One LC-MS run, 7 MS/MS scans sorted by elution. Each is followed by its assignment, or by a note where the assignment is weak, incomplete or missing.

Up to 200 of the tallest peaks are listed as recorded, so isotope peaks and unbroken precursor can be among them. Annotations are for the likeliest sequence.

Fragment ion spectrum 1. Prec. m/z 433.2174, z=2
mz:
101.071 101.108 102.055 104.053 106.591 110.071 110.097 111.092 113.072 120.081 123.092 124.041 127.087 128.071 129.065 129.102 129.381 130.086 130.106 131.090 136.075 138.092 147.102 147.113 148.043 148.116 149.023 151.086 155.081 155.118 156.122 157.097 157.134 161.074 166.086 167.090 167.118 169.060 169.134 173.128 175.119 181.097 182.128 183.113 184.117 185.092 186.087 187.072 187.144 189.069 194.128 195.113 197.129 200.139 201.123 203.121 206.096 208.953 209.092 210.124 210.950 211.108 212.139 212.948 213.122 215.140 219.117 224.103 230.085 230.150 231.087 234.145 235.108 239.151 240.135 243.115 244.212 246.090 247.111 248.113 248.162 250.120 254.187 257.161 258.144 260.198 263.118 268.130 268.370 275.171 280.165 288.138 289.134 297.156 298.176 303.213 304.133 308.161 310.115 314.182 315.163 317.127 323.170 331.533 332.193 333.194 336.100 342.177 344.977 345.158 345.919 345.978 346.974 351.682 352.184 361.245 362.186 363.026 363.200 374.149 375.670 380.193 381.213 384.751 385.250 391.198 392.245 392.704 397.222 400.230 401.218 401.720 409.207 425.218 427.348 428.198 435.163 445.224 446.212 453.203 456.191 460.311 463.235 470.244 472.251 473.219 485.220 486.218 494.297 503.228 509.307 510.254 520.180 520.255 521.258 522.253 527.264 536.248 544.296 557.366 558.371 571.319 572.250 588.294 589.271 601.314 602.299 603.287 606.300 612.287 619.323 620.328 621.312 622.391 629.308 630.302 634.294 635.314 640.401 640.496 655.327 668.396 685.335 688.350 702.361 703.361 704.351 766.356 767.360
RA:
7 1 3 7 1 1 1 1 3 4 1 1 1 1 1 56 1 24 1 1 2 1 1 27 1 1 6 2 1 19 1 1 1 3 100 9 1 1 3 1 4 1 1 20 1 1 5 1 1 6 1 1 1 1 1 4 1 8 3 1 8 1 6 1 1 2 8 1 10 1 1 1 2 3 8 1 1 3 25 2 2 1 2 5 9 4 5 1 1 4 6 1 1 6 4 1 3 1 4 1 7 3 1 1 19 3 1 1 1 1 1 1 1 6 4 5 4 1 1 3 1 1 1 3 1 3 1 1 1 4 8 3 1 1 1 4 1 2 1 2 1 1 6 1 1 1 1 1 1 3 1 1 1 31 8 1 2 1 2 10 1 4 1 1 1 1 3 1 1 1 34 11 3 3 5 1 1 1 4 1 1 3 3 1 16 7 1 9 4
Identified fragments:
- 147.113: y(1)
- 275.171: y(2)
- 332.193: y(3)
- 463.235: y(4)
- 520.255: y(5)
- 619.323: y(6)
- 766.356: y(7)
- 247.111: b(2)
- 129.102: y(1)-H2O
- 130.086: y(1)-NH3
- 257.161: y(2)-H2O
- 258.144: y(2)-NH3
- 314.182: y(3)-H2O
- 315.163: y(3)-NH3
- 445.224: y(4)-H2O
- 503.228: y(5)-NH3
- 602.299: y(6)-NH3
- 702.361: y(7)-CH4SO
- 183.113: b(2)-CH4SO
- 470.244: b(5)-CH4SO
- 527.264: b(6)-CH4SO
- 655.327: b(7)-CH4SO
- 219.117: a(2)
- 401.218: precursor-CH4SO^2
- 246.090: int GMG
- 288.138: int VGM
- 304.133: int M(ox)VG
- 317.127: int MGQ
- 345.158: int VGMG
- 374.149: int GMGQ
- 101.071: imm Q
- 101.108: imm K
- 104.053: imm M
- 130.106: y(1)-H2O isotope
- 131.090: y(1)-NH3 isotope
- 148.116: y(1) isotope
- 184.117: b(2)-CH4SO isotope
- 248.113: b(2) isotope
- 333.194: y(3) isotope
- 401.720: precursor-CH4SO^2 isotope
- 521.258: y(5) isotope
- 620.328: y(6) isotope
- 703.361: y(7)-CH4SO isotope
- 767.360: y(7) isotope
Peptide candidates:
#1 VM(ox)VGMGQK | 0.99
Calculated monoisotopic mass: 864.4197 Da

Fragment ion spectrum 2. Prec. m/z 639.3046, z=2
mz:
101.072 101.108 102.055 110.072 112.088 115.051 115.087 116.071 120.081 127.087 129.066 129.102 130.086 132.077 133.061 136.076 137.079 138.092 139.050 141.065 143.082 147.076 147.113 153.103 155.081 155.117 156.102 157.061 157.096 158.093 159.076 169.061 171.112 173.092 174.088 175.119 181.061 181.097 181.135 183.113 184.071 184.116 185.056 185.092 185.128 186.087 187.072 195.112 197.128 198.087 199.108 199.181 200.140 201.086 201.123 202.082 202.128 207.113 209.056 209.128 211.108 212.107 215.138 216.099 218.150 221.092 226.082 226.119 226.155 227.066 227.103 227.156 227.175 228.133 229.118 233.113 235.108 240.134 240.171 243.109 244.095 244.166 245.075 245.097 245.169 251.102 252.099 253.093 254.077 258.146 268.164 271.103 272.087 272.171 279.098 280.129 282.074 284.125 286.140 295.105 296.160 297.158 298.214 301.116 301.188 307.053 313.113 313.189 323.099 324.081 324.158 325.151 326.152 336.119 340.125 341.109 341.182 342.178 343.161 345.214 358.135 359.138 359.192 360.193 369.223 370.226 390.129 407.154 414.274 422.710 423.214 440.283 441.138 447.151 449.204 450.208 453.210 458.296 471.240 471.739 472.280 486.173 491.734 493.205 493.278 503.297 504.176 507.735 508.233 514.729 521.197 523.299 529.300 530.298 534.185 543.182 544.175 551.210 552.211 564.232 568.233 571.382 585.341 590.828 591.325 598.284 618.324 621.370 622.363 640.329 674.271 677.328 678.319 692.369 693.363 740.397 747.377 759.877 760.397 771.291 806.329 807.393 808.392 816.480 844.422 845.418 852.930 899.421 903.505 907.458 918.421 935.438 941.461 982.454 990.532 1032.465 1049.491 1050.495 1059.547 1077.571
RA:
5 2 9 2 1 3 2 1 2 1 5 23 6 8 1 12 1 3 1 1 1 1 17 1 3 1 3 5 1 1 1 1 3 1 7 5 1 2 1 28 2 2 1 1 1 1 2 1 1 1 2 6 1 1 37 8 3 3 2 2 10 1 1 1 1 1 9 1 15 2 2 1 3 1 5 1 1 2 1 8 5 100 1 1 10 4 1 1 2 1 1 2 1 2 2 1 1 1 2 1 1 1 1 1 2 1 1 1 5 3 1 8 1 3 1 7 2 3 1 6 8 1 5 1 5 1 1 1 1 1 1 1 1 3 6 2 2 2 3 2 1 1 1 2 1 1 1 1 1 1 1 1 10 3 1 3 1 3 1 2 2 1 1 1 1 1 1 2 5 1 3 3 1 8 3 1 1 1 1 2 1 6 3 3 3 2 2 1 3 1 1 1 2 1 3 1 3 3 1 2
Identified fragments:
- 147.113: y(1)
- 244.166: y(2)
- 359.192: y(3)
- 472.280: y(4)
- 529.300: y(5)
- 692.369: y(6)
- 807.393: y(7)
- 935.438: y(8)
- 1049.491: y(9)
- 229.118: b(2)
- 343.161: b(3)
- 806.329: b(7)
- 129.102: y(1)-H2O
- 130.086: y(1)-NH3
- 226.155: y(2)-H2O
- 341.182: y(3)-H2O
- 918.421: y(8)-NH3
- 1032.465: y(9)-NH3
- 211.108: b(2)-H2O
- 325.151: b(3)-H2O
- 453.210: b(4)-H2O
- 568.233: b(5)-H2O
- 102.055: a(1)
- 201.123: a(2)
- 171.112: int GL
- 216.099: int QD-CO
- 221.092: int YG
- 243.109: int NQ
- 244.095: int QD
- 251.102: int DY-CO
- 279.098: int DY
- 286.140: int GLD
- 336.119: int DYG
- 342.178: int VNQ
- 358.135: int NQD
- 407.154: int QDY
- 449.204: int DYGL
- 521.197: int NQDY
- 101.072: imm Q
- 101.108: imm K
- 136.076: imm Y
- 137.079: imm Y isotope
- 202.128: a(2) isotope
- 227.156: y(2)-H2O isotope
- 245.097: int QD isotope
- 245.169: y(2) isotope
- 326.152: b(3)-H2O isotope
- 359.138: int NQD isotope
- 360.193: y(3) isotope
- 450.208: int DYGL isotope
- 530.298: y(5) isotope
- 808.392: y(7) isotope
- 1050.495: y(9) isotope
Peptide candidates:
#1 EVNQDYGLDPK | 0.99
Calculated monoisotopic mass: 1276.5935 Da

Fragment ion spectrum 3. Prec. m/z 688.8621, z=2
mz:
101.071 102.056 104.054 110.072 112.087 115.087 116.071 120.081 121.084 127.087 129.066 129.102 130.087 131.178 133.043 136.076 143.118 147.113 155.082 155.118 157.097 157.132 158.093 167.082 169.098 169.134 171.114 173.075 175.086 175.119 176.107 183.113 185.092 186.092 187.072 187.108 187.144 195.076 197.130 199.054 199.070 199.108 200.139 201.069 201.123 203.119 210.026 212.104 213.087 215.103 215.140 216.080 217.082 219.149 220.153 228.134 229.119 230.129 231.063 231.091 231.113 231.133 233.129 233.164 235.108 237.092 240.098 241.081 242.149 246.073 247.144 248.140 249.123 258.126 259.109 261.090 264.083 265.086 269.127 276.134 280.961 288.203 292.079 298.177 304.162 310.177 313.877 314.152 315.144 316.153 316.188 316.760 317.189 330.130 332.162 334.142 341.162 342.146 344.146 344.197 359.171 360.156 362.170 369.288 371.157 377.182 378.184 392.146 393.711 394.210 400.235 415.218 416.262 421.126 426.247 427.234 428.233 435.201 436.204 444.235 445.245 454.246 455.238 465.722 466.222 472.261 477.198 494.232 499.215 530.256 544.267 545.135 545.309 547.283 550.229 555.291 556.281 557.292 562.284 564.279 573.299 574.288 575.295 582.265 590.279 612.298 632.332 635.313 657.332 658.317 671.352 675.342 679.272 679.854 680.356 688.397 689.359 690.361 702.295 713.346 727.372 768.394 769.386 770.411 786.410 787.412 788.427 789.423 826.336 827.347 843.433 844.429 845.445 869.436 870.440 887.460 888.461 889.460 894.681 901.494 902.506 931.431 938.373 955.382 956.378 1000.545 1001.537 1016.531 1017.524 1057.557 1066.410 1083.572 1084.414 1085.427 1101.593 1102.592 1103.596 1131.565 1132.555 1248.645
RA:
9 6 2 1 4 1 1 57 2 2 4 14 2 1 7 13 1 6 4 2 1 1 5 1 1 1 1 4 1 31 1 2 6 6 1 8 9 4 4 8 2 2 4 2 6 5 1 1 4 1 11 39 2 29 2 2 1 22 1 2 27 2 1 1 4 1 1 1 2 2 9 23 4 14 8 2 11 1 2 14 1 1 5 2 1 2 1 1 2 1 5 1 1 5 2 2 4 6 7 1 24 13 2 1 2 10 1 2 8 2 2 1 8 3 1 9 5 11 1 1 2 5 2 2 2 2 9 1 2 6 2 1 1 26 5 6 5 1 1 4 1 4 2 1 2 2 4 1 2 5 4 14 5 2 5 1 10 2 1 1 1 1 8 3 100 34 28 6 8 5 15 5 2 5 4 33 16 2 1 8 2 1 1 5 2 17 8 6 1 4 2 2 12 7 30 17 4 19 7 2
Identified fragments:
- 175.119: y(1)
- 288.203: y(2)
- 416.262: y(3)
- 545.309: y(4)
- 632.332: y(5)
- 786.410: y(7)
- 393.711: y(7)^2
- 887.460: y(8)
- 444.235: y(8)^2
- 1000.545: y(9)
- 1101.593: y(10)
- 276.134: b(2)
- 377.182: b(3)
- 158.093: y(1)-NH3
- 768.394: y(7)-H2O
- 769.386: y(7)-NH3
- 1083.572: y(10)-H2O
- 258.126: b(2)-H2O
- 259.109: b(2)-NH3
- 359.171: b(3)-H2O
- 360.156: b(3)-NH3
- 472.261: b(4)-H2O
- 573.299: b(5)-H2O
- 574.288: b(5)-NH3
- 727.372: b(7)-H2O
- 101.071: a(1)
- 248.140: a(2)
- 679.854: precursor-H2O^2
- 127.087: int PG-CO
- 155.082: int PG
- 171.114: int TP-CO
- 187.144: int TI-CO
- 197.130: int TI-H2O
- 199.070: int SE-H2O
- 199.108: int TP
- 215.140: int TI
- 217.082: int SE
- 231.113: int FT-H2O
- 242.149: int QI
- 249.123: int FT
- 298.177: int TIT-H2O
- 316.188: int TIT
- 371.157: int PGSE
- 499.215: int PGSEQ
- 612.298: int PGSEQI
- 102.056: imm E
- 112.087: imm R-NH3
- 120.081: imm F
- 121.084: imm F isotope
- 317.189: int TIT isotope
- 378.184: b(3) isotope
- 394.210: y(7)^2 isotope
- 575.295: b(5)-NH3 isotope
- 787.412: y(7) isotope
- 888.461: y(8) isotope
- 889.460: y(8) 2nd isotope
- 1102.592: y(10) isotope
- 1103.596: y(10) 2nd isotope
Peptide candidates:
#1 QFTITPGSEQIR | 0.99
Calculated monoisotopic mass: 1375.7096 Da

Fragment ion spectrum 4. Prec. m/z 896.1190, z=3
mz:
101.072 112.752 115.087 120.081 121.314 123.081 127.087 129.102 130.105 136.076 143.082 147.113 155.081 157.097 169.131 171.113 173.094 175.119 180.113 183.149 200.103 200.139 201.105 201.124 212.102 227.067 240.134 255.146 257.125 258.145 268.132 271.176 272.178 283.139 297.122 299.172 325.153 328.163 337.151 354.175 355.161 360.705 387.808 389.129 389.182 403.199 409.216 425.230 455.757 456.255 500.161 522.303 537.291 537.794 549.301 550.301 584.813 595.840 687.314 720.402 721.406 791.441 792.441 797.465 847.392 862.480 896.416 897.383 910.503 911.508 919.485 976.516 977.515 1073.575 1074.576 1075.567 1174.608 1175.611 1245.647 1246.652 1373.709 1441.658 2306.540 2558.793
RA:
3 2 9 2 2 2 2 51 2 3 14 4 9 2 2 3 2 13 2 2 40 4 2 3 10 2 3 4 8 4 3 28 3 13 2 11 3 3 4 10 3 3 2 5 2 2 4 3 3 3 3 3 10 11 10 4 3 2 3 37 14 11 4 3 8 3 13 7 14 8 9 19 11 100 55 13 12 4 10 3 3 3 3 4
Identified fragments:
- 175.119: y(1)
- 409.216: y(3)
- 522.303: y(4)
- 720.402: y(6)
- 360.705: y(6)^2
- 791.441: y(7)
- 862.480: y(8)
- 919.485: y(9)
- 976.516: y(10)
- 1073.575: y(11)
- 537.291: y(11)^2
- 1174.608: y(12)
- 1245.647: y(13)
- 1373.709: y(14)
- 143.082: b(2)
- 200.103: b(3)
- 299.172: b(4)
- 847.392: b(18)-NH3^2
- 115.087: a(2)
- 271.176: a(4)
- 127.087: int PG-CO
- 129.102: int GV-CO
- 155.081: int PG
- 157.097: int GV
- 171.113: int VA
- 200.139: int AK
- 201.124: int VT
- 212.102: int PGG
- 240.134: int AAP
- 257.125: int QQ
- 258.145: int GVT
- 283.139: int PGGA
- 328.163: int AQQ
- 354.175: int PGGAA
- 389.129: int TDGN(deam)
- 456.255: int KAQQ
- 101.072: imm Q
- 120.081: imm F
- 130.105: int GV-CO isotope
- 201.105: b(3) isotope
- 272.178: a(4) isotope
- 537.794: y(11)^2 isotope
- 721.406: y(6) isotope
- 792.441: y(7) isotope
- 977.515: y(10) isotope
- 1074.576: y(11) isotope
- 1175.611: y(12) isotope
- 1246.652: y(13) isotope
Peptide candidates:
#1 AAGVTDGN(deam)EVAKAQQATPGGAAPTIFSR | 0.60
#2 AAGVTDGNEVAKAQ(deam)QATPGGAAPTIFSR | 0.35
The peaks do not settle the modification site.

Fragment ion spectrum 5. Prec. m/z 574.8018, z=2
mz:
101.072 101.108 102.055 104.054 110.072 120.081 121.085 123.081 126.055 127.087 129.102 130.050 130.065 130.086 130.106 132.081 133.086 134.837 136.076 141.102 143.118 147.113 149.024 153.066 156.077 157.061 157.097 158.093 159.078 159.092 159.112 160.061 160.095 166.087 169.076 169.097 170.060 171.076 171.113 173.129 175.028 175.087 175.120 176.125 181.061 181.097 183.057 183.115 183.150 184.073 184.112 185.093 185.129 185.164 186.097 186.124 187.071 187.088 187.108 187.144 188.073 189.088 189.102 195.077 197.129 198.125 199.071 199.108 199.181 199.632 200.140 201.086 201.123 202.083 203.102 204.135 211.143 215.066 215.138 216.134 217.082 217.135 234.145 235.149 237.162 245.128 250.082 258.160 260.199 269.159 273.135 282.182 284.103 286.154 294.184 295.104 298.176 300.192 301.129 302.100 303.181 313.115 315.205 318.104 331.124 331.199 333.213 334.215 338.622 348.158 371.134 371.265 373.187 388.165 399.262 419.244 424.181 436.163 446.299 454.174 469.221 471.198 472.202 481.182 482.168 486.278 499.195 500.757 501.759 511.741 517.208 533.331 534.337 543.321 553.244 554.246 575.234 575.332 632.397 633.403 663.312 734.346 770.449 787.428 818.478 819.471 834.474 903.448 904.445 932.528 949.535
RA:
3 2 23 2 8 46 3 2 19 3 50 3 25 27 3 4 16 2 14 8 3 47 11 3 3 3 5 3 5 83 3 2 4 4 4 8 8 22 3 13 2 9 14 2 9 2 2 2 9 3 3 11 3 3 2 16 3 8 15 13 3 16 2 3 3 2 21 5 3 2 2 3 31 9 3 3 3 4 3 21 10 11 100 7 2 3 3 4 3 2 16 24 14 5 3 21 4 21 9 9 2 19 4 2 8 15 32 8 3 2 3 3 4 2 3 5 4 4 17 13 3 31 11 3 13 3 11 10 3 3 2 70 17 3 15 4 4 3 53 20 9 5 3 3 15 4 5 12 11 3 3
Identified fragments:
- 147.113: y(1)
- 234.145: y(2)
- 333.213: y(3)
- 446.299: y(4)
- 533.331: y(5)
- 632.397: y(6)
- 818.478: y(7)
- 932.528: y(8)
- 217.082: b(2)
- 331.124: b(3)
- 517.208: b(4)
- 129.102: y(1)-H2O
- 130.086: y(1)-NH3
- 216.134: y(2)-H2O
- 315.205: y(3)-H2O
- 258.160: y(5)-H2O^2
- 199.071: b(2)-H2O
- 313.115: b(3)-H2O
- 499.195: b(4)-H2O
- 102.055: a(1)
- 189.088: a(2)
- 159.112: int VS-CO
- 169.097: int VS-H2O
- 173.129: int SL-CO
- 183.115: int SL-H2O
- 184.073: int SN-H2O
- 187.108: int VS
- 201.123: int SL
- 202.083: int SN
- 273.135: int NW-CO
- 282.182: int VSL-H2O
- 286.154: int WV
- 300.192: int VSL
- 301.129: int NW
- 373.187: int WVS
- 388.165: int SNW
- 399.262: int VSLV
- 101.108: imm K
- 159.092: imm W
- 160.095: imm W isotope
- 235.149: y(2) isotope
- 334.215: y(3) isotope
- 534.337: y(5) isotope
- 633.403: y(6) isotope
Peptide candidates:
#1 ESNWVSLVSK | 0.99
Calculated monoisotopic mass: 1147.5873 Da

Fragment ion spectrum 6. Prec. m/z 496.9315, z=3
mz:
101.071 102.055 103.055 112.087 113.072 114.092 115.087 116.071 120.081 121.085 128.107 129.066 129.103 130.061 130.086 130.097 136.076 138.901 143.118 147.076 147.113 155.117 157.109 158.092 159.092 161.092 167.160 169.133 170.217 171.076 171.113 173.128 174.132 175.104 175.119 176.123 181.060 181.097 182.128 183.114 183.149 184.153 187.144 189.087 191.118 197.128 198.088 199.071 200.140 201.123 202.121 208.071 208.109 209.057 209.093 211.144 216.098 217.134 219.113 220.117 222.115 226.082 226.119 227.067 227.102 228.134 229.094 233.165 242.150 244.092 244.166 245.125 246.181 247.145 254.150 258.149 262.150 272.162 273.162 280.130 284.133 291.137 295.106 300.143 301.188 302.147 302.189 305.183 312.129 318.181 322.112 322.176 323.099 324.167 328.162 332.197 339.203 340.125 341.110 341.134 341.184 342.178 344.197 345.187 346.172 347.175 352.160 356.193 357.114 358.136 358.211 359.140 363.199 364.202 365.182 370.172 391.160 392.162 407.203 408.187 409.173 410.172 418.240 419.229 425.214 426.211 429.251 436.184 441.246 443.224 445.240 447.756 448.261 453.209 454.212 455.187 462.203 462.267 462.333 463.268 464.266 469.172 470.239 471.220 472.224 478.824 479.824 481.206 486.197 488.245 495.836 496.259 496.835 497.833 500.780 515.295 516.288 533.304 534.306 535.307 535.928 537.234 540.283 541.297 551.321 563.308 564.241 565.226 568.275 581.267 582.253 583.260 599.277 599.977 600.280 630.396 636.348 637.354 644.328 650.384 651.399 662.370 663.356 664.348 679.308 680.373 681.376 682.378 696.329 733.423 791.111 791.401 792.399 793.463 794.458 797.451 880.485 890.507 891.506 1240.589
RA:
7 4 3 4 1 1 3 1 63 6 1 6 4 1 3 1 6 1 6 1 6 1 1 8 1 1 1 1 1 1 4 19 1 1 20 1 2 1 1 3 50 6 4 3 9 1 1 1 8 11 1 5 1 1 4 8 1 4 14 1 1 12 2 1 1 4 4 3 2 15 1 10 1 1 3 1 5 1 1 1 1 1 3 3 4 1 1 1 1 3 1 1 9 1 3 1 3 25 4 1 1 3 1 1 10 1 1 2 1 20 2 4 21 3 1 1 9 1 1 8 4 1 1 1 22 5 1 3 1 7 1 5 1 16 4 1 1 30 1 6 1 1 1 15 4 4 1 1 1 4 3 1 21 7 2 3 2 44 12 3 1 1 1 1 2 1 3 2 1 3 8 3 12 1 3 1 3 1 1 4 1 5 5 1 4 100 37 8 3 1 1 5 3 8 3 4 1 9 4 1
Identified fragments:
- 175.119: y(1)
- 262.150: y(2)
- 363.199: y(3)
- 462.267: y(4)
- 533.304: y(5)
- 680.373: y(6)
- 793.463: y(7)
- 890.507: y(8)
- 244.092: b(2)
- 358.136: b(3)
- 471.220: b(4)
- 599.277: b(5)
- 696.329: b(6)
- 157.109: y(1)-H2O
- 158.092: y(1)-NH3
- 245.125: y(2)-NH3
- 345.187: y(3)-H2O
- 346.172: y(3)-NH3
- 445.240: y(4)-NH3
- 515.295: y(5)-H2O
- 258.149: y(5)-H2O^2
- 500.780: y(9)-H2O^2
- 226.082: b(2)-H2O
- 227.067: b(2)-NH3
- 340.125: b(3)-H2O
- 341.110: b(3)-NH3
- 453.209: b(4)-H2O
- 581.267: b(5)-H2O
- 582.253: b(5)-NH3
- 679.308: b(6)-NH3
- 791.401: b(7)-H2O
- 102.055: a(1)
- 216.098: a(2)
- 443.224: a(4)
- 143.118: int AV-CO
- 161.092: int TS-CO
- 171.076: int TS-H2O
- 171.113: int AV
- 173.128: int VT-CO
- 183.114: int VT-H2O
- 183.149: int PI-CO
- 189.087: int TS
- 191.118: int FA-CO
- 200.140: int NI-CO
- 201.123: int VT
- 211.144: int PI
- 219.113: int FA
- 226.119: int QP
- 228.134: int NI
- 229.094: int NN
- 242.150: int IQ
- 254.150: int AVT-H2O
- 272.162: int AVT
- 318.181: int FAV
- 332.197: int IFA
- 339.203: int IQP
- 342.178: int NNI
- 356.193: int NIQ
- 358.211: int PIF
- 419.229: int FAVT
- 429.251: int PIFA
- 470.239: int NNIQ
- 101.071: imm Q
- 112.087: imm R-NH3
- 120.081: imm F
- 121.085: imm F isotope
- 174.132: int VT-CO isotope
- 176.123: y(1) isotope
- 184.153: int PI-CO isotope
- 220.117: int FA isotope
- 347.175: y(3)-NH3 isotope
- 359.140: b(3) isotope
- 364.202: y(3) isotope
- 454.212: b(4)-H2O isotope
- 463.268: y(4) isotope
- 472.224: b(4) isotope
- 534.306: y(5) isotope
- 535.307: y(5) 2nd isotope
- 583.260: b(5)-NH3 isotope
- 600.280: b(5) isotope
- 681.376: y(6) isotope
- 682.378: y(6) 2nd isotope
- 792.399: b(7)-H2O isotope
- 891.506: y(8) isotope
Peptide candidates:
#1 ENNIQPIFAVTSR | 0.99
Calculated monoisotopic mass: 1487.7732 Da

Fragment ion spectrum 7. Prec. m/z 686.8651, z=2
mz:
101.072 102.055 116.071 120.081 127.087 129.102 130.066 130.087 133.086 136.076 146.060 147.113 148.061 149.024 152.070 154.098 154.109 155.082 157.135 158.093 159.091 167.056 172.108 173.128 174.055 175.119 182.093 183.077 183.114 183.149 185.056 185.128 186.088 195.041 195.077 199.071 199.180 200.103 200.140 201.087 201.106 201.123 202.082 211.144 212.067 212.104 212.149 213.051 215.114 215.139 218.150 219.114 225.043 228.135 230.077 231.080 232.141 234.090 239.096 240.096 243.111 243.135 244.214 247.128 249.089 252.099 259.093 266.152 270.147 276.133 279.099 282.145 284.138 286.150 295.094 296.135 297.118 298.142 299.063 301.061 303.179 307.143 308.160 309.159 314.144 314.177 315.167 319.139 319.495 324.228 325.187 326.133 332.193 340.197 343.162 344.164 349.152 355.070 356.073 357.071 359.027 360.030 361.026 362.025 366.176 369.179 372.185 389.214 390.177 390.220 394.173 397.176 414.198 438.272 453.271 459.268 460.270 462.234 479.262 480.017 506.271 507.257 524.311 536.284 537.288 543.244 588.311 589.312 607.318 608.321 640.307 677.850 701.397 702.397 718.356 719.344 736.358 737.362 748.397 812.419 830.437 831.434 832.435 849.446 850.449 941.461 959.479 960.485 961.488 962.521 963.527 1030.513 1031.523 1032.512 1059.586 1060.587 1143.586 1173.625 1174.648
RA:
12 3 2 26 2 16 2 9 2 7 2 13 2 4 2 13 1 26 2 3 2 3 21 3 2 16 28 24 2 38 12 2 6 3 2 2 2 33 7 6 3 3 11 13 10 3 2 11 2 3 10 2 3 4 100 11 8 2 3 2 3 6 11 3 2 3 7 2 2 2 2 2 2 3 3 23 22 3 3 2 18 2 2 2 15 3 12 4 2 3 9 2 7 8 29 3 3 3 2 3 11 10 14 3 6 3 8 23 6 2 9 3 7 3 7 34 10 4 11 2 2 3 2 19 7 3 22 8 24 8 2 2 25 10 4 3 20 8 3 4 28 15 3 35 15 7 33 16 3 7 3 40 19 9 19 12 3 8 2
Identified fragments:
- 147.113: y(1)
- 218.150: y(2)
- 332.193: y(3)
- 389.214: y(4)
- 536.284: y(5)
- 607.318: y(6)
- 736.358: y(7)
- 849.446: y(8)
- 962.521: y(9)
- 1059.586: y(10)
- 1173.625: y(11)
- 200.103: b(2)
- 314.144: b(3)
- 129.102: y(1)-H2O
- 130.087: y(1)-NH3
- 200.140: y(2)-H2O
- 201.123: y(2)-NH3
- 315.167: y(3)-NH3
- 372.185: y(4)-NH3
- 718.356: y(7)-H2O
- 719.344: y(7)-NH3
- 182.093: b(2)-H2O
- 183.077: b(2)-NH3
- 296.135: b(3)-H2O
- 297.118: b(3)-NH3
- 394.173: b(4)-NH3
- 506.271: b(5)-H2O
- 507.257: b(5)-NH3
- 748.397: b(7)-H2O
- 101.072: a(1)
- 172.108: a(2)
- 286.150: a(3)
- 243.111: int GNA
- 276.133: int AFG
- 319.139: int FGN
- 324.228: int PIL
- 325.187: int NPI
- 390.177: int AFGN
- 438.272: int NPIL
- 453.271: int PILE
- 524.311: int PILEA
- 102.055: imm E
- 120.081: imm F
- 201.106: b(2) isotope
- 390.220: y(4) isotope
- 537.288: y(5) isotope
- 608.321: y(6) isotope
- 737.362: y(7) isotope
- 850.449: y(8) isotope
- 963.527: y(9) isotope
- 1060.587: y(10) isotope
Peptide candidates:
#1 QANPILEAFGNAK | 0.70
#2 QANPLLEAFGNAK | 0.25
The sequence fits with Ile and with Leu.
Apparently also in the isolation window: DNLAEELEGVAGR (2+, m/z 686.84): y(1) 175.119, b(2) 230.077, y(2) 232.141, y(3) 303.179, b(3) 343.162, b(4) 414.198, y(5) 459.268, b(5) 543.244, y(6) 588.311, y(7) 701.397, y(8) 830.437, y(9) 959.479, y(10) 1030.513

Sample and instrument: Sample: Homo sapiens. The study characterises protein phosphorylation changes in human primary macrophages infected with influenza A virus (H3N2 Udorn) for 6 hours, compared with uninfected cells. Digested lysates were fractionated by strong cation exchange, and the fractions were phosphopeptide-enriched and analysed by LC-MS/MS. HEPES/NP-40 lysis, reduction, alkylation, in-solution trypsin digestion, C18 desalting, SCX fractionation, Fe-IMAC phosphopeptide enrichment; EASY-nLC C18 nano-LC on a Q Exactive, positive-mode DDA top-10 HCD, 110 min gradient. Recorded for this sample: material: primary macrophages; treatment: influenza A virus infection (H3N2 Udorn); time: 6 h; extract: phosphopeptide enrichment (iron affinity); method: Q Exactive positive DDA top10 HCD, 110 min gradient. Fragmentation technique: HCD.